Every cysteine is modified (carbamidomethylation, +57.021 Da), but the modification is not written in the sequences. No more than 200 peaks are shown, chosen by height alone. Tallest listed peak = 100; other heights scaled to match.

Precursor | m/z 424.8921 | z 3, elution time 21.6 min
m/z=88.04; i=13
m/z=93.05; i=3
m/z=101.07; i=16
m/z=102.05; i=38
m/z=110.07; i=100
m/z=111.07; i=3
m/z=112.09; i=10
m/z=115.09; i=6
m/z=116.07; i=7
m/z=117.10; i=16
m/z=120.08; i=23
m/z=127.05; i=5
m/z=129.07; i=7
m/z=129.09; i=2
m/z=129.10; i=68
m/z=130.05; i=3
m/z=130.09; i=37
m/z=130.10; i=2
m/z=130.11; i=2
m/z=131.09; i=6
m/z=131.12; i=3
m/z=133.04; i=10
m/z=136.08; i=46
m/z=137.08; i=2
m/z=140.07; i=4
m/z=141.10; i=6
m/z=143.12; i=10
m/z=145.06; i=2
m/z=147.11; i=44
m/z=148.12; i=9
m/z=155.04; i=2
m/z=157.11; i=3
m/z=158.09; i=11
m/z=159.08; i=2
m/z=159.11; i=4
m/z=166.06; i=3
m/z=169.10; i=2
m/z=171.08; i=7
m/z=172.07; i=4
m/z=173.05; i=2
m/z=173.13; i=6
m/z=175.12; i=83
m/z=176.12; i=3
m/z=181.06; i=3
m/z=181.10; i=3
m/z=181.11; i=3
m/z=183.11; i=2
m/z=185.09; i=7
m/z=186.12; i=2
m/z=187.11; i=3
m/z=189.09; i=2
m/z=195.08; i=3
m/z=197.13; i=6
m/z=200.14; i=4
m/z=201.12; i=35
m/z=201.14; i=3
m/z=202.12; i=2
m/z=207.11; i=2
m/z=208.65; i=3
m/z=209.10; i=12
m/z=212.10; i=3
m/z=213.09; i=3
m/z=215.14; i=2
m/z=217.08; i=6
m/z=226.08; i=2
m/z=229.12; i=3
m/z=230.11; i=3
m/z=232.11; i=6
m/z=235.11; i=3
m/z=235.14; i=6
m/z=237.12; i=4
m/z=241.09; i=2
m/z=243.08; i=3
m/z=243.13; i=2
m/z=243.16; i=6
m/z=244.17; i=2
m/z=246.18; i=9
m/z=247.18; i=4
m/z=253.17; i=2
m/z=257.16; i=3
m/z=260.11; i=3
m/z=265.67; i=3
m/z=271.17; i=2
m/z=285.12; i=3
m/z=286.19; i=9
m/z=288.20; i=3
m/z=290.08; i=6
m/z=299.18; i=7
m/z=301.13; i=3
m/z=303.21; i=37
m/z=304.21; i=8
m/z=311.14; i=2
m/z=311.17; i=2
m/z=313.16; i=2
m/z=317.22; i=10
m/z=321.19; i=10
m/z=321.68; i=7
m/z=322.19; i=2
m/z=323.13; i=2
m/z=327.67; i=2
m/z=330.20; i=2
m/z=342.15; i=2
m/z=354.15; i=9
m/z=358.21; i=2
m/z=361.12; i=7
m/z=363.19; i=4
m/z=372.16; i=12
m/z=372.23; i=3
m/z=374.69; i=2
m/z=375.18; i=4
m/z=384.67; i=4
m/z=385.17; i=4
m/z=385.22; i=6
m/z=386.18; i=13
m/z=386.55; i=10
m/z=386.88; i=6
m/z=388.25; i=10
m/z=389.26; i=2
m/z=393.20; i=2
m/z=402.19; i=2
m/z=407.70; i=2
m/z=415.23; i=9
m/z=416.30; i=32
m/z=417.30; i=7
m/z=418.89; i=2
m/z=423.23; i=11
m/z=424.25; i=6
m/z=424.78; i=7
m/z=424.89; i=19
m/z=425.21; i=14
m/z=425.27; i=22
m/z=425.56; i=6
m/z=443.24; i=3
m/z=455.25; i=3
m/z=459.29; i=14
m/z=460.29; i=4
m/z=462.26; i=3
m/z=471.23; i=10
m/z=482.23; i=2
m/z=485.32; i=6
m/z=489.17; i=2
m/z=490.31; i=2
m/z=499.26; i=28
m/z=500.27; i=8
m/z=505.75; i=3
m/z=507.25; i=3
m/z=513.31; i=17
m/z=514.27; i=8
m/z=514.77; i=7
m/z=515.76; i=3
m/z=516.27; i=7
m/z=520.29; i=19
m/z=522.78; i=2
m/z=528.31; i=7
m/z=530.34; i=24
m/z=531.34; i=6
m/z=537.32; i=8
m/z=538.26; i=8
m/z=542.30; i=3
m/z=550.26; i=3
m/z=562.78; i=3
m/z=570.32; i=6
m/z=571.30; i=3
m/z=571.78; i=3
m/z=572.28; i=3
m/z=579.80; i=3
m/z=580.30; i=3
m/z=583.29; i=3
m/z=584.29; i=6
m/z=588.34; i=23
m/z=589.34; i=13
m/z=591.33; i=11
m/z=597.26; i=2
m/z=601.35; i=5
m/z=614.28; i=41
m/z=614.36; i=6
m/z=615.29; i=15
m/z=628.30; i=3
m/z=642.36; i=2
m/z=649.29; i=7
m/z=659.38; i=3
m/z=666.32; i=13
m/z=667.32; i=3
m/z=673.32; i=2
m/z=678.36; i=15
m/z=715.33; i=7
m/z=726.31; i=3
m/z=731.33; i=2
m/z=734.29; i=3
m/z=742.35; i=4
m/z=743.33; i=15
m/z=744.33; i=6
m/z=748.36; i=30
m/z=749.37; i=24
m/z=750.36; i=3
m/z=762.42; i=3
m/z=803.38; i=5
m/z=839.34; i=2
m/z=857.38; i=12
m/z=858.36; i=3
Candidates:
* DLRNDENIKR - 99%
Modified residues: none; Theoretical neutral mass: 1271.6582 Da; Mass error: -2.9 ppm; Share of listed intensity explained: 34%; Cleavages seen: 9 of 9; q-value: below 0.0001; From protein: RHOA (MEDL_52839, A0A8S3U317); Measured neutral mass: 1271.654 Da; Stretches of unproven order: none
Ion assignments: 88.04 a1+, 102.05 Imm-E, 112.09 Imm-R-NH3, 157.11 y1-H2O+, 158.09 y1-NH3+, 175.12 y1+, 176.12 y1+ M+1, 200.14 y3-NH3++, 201.12 a2+, 202.12 a2+ M+1, 208.65 y3++, 229.12 b2+, 257.16 y4-NH3++, 265.67 y4++, 286.19 y2-NH3+, 303.21 y2+, 304.21 y2+ M+1, 321.19 y5-H2O++, 321.68 y5-NH3++, 322.19 y5-NH3++ M+1, 330.20 y5++, 372.16 b6++, 385.22 b3+, 386.18 internal RND, 386.55 y9+++, 386.88 y9+++ M+1, 416.30 y3+, 417.30 y3+ M+1, 418.89 parent-H2O+++, 482.23 b4-NH3+, 499.26 b4+, 500.27 b4+ M+1, 513.31 y4-NH3+, 514.27 y8-NH3++, 514.77 y8-NH3++ M+1, 522.78 y8++, 530.34 y4+, 570.32 y9-H2O++, 597.26 b5-NH3+, 614.28 b5+, 615.29 b5+ M+1, 642.36 y5-NH3+, 659.38 y5+, 715.33 a6+, 726.31 b6-NH3+, 743.33 b6+, 744.33 b6+ M+1, 857.38 b7+

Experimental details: The biological source of the sample is Mytilus edulis. Recorded for this sample: material: digestive gland mitochondria; extract: phosphoprotein enrichment; treatment: normoxic control. The protease here was trypsin. Note that the instrument was Q Exactive.